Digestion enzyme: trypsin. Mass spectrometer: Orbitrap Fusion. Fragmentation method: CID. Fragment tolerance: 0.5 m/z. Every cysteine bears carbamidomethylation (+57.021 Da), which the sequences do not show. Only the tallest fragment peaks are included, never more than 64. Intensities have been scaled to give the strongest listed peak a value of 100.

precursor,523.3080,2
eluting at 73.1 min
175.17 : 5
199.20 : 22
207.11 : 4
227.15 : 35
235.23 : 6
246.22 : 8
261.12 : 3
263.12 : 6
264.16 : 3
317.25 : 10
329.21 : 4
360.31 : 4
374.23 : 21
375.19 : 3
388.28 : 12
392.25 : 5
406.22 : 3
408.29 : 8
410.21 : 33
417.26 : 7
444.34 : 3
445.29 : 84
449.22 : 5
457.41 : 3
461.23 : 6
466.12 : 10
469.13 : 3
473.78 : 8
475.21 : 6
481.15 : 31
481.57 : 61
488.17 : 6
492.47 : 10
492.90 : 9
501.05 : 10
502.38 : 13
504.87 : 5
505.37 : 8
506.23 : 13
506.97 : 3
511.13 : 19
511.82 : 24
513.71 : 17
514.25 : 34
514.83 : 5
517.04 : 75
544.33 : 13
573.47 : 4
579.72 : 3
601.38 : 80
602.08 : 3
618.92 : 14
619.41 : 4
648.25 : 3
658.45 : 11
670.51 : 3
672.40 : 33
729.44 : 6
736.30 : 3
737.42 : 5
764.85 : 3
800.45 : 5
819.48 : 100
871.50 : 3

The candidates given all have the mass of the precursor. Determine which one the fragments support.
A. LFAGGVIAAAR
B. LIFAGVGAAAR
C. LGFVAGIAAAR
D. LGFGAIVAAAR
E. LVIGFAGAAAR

B
The number of matched b and y ions is 11 for A, 17 for B, 11 for C, 9 for D and 12 for E.

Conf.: confident, 99%
Ion assignments:
y9 819.48
y5 or b4 445.29
y7 601.38
b2 227.15
prec-H2O^2 514.25
y9^2 410.21
y8 672.40
a2 199.20
b3 374.23
b5 502.38
y6 544.33
y4 388.28
b7 658.45
y3 317.25
y2 246.22
a4 417.26
b8 729.44
b9 800.45
y1 175.17
b3 M+1 375.19
b10 871.50